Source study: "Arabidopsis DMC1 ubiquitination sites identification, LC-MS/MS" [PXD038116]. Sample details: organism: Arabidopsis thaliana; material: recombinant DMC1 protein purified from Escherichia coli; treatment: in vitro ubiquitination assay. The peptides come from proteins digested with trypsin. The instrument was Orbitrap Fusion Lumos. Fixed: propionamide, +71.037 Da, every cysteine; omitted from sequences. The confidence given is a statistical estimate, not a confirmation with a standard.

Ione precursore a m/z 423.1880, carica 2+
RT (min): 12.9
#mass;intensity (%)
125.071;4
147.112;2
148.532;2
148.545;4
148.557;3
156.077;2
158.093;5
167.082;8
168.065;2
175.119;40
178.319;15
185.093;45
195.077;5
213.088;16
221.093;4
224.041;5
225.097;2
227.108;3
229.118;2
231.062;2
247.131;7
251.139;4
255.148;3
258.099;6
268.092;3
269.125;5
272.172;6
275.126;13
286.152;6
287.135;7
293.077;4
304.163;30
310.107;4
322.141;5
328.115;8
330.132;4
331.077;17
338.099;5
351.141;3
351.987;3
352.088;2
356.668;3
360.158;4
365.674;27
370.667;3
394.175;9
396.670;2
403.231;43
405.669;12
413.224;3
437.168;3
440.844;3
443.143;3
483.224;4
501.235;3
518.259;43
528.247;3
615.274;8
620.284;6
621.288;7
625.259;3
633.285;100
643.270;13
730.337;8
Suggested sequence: DPDDVER (99%)
Chemical formula: C33H52N10O16; Calculated monoisotopic mass: 844.3563 Da; Bond coverage: 6 of 6; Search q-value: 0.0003; Precursor neutral mass: 844.361 Da; Order not fixed by the main ion series: none
Peak identities: 175.119 = y1; 304.163 = y2; 403.231 = y3; 518.259 = y4; 633.285 = y5; 730.337 = y6; 365.674 = y6²⁺; 213.088 = b2; 328.115 = b3; 443.143 = b4; 158.093 = y1-NH3; 286.152 = y2-H2O; 287.135 = y2-NH3; 501.235 = y4-NH3; 615.274 = y5-H2O; 356.668 = y6-H2O²⁺; 195.077 = b2-H2O; 310.107 = b3-H2O; 185.093 = a2; 229.118 = internal VE; 231.062 = internal DD; 330.132 = internal DDV